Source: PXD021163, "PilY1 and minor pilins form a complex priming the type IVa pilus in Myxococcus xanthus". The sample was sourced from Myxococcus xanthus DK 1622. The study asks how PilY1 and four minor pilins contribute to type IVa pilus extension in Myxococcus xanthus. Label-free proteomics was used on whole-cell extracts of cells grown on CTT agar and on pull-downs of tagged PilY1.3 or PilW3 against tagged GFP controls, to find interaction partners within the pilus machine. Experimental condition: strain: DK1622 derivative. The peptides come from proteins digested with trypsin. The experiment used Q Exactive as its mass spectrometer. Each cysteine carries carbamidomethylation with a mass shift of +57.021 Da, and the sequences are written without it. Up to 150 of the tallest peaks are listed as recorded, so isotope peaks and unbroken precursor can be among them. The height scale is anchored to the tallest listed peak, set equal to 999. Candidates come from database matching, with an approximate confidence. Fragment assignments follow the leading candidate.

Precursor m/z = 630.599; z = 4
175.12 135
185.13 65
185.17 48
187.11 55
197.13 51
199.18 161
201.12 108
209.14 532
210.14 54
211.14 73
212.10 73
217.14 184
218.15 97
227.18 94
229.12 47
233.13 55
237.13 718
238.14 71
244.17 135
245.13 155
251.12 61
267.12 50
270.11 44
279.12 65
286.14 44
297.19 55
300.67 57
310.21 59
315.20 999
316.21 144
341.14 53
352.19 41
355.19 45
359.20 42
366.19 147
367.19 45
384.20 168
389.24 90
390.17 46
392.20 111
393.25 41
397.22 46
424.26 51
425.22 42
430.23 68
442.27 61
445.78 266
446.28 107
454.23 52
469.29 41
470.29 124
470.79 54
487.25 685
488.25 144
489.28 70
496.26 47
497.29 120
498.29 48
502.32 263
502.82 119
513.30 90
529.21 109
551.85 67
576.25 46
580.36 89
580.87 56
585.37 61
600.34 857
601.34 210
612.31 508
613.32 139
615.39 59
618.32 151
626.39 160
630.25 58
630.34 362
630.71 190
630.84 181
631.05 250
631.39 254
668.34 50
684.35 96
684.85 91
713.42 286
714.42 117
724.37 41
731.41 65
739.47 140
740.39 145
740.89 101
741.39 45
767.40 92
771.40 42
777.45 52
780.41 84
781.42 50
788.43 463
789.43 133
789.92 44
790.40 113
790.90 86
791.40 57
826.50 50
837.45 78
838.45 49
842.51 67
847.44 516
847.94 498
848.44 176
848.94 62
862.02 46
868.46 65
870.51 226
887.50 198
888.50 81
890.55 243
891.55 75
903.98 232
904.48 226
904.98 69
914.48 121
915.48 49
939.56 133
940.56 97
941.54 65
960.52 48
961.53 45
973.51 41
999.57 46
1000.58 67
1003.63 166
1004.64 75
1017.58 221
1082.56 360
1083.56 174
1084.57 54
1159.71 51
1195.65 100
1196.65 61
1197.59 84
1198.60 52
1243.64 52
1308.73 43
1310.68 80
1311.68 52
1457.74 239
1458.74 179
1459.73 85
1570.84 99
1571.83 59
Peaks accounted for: 218.15 y2 | 315.20 y3 | 430.23 y4 | 487.25 y5 | 600.34 y6 | 300.67 y6++ | 713.42 y7 | 826.50 y8 | 941.54 y9 | 237.13 b2 | 384.20 b3 | 497.29 b4 | 612.31 b5 | 355.19 b6++ | 780.41 b7 | 740.39 b13++ | 847.44 b15++ | 903.98 b16++ | 960.52 b17++ | 201.12 y2-NH3 | 297.19 y3-H2O | 366.19 b3-H2O | 209.14 a2 | 469.29 a4 | 199.18 int(LL-CO) | 227.18 int(LL) | 229.12 int(ID) | 270.11 int(GDP) | 286.14 int(IGD) | 341.14 int(GDPA) | 210.14 a2 M+1 | 238.14 b2 M+1 | 316.21 y3 M+1 | 367.19 b3-H2O M+1 | 488.25 y5 M+1 | 498.29 b4 M+1 | 601.34 y6 M+1 | 613.32 b5 M+1 | 714.42 y7 M+1 | 740.89 b13++ M+1 | 741.39 b13++ M+2 | 781.42 b7 M+1 | 847.94 b15++ M+1 | 848.44 b15++ M+2 | 848.94 b15++ M+3 | 904.48 b16++ M+1 | 904.98 b16++ M+2
Putative peptide: HVFIDPAFVRPAEVDLLIGDPAK, 99%
Elemental formula: C118H183N29O32 | Monoisotopic mass: 2518.3584 Da | Bonds covered: 15 of 22 | Taxon: Myxococcus xanthus | Residues whose order the peaks leave open: H1-V2, F8-E13, A22-K23
Probably co-isolated: LMFMILAPTPK/2 at m/z 631.36, with 244.17 y2 | 245.13 b2 | 392.20 b3 | 442.27 y4 | 513.30 y5 | 626.39 y6 | 739.47 y7 | 870.51 y8 | 1017.58 y9